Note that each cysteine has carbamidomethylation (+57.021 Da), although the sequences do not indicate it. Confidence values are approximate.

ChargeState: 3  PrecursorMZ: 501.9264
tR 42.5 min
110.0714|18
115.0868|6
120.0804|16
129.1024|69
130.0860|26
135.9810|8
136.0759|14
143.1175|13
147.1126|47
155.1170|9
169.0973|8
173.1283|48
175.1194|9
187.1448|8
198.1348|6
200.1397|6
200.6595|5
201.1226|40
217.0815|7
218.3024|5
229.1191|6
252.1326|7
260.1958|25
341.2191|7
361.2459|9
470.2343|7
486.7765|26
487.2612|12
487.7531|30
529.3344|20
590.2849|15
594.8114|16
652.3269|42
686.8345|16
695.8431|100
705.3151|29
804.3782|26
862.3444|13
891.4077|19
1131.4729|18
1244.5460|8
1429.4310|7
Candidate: LSDTDSRAEPATIK (99%)
Formula: C62H106N18O25; Cleavages seen: 8 of 13; Precursor neutral mass: 1502.757 Da; Order taken from the database: T4-D5, S6-E9, P10-A11
Ion assignments: 695.8431 = y13(2+); 129.1024 = y1-H2O; 173.1283 = a2; 147.1126 = y1; 652.3269 = y12(2+); 201.1226 = b2; 486.7765 = y9(2+); 130.0860 = y1-NH3; 260.1958 = y2; 529.3344 = y5; 594.8114 = y11(2+); 686.8345 = y13-H2O(2+); 361.2459 = y3; 169.0973 = int. PA; 217.0815 = int. DT

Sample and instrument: The sample is from Arabidopsis thaliana. Sample details: material: flowers, immunoprecipitated. The proteins underwent trypsin digestion. Spectra were acquired on Q Exactive.